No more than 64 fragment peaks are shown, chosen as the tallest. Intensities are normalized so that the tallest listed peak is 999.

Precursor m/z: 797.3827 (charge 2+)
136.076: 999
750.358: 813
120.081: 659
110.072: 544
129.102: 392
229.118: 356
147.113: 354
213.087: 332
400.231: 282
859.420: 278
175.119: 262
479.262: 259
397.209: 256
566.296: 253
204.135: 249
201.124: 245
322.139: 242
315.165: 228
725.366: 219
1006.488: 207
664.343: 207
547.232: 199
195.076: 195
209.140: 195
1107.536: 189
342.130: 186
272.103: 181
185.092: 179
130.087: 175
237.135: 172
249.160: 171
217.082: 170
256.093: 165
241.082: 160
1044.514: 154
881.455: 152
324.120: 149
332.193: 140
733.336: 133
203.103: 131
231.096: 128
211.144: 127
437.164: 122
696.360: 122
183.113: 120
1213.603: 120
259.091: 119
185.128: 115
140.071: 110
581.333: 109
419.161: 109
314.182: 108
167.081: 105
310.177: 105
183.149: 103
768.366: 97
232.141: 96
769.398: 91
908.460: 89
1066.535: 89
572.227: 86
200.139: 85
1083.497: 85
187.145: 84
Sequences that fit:
  IDTGYYIW(ox)SFQGK, probable, 90%
Formula: C76H104N16O22
Calculated mass: 1592.7511 Da
Error: -0.2 ppm
Explained intensity: 45%
Bonds covered: 9 of 12
Precursor neutral mass: 1592.751 Da
Stretches of unproven order: I1-D2, T3-Y5
Matched peaks: immonium Y = 136.076; y6-H2O+ = 750.358; immonium F = 120.081; y1-H2O+ = 129.102; b2+ = 229.118; y1+ = 147.113; y4+ = 479.262; y5+ = 566.296; y2+ = 204.135; a2+ = 201.124; internal TGY = 322.139; y3-NH3+ = 315.165; y1-NH3+ = 130.087; y8+ = 1044.514; y7+ = 881.455; y3+ = 332.193; internal DTGY = 437.164; y3-H2O+ = 314.182; y6+ = 768.366

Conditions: Organisms in this study: Spodoptera frugiperda and Trichoplusia ni. Recorded for this sample: strain: Sf21; material: cells; extract: tryptic peptides, high pH reversed-phase prefractionated; method: MaxQuant Andromeda peak list, HCD FTMS. enzyme=trypsin. The software merged each recognised isotope cluster into one peak at charge 1.